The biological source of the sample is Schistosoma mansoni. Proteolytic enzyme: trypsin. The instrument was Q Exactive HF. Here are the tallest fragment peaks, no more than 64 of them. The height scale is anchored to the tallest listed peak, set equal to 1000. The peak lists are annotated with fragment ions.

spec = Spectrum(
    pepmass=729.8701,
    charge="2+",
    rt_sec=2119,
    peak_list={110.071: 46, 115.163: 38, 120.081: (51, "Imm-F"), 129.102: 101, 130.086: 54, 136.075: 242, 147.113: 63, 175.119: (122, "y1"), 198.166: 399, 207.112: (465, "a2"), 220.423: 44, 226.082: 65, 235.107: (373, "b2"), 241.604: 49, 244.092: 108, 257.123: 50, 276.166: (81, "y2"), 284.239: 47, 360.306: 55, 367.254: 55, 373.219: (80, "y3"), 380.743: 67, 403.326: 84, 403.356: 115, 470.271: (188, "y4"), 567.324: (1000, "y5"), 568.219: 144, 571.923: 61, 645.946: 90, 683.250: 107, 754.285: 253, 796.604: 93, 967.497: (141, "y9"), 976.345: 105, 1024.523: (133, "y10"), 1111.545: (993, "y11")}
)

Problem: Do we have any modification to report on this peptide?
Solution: No, none.

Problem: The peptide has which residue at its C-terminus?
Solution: It is arginine (R).

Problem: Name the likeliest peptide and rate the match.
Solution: SFISGGTNQPPPTR (high)

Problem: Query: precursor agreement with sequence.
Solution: The error is -0.4 ppm, given a calculated m/z of 729.8704.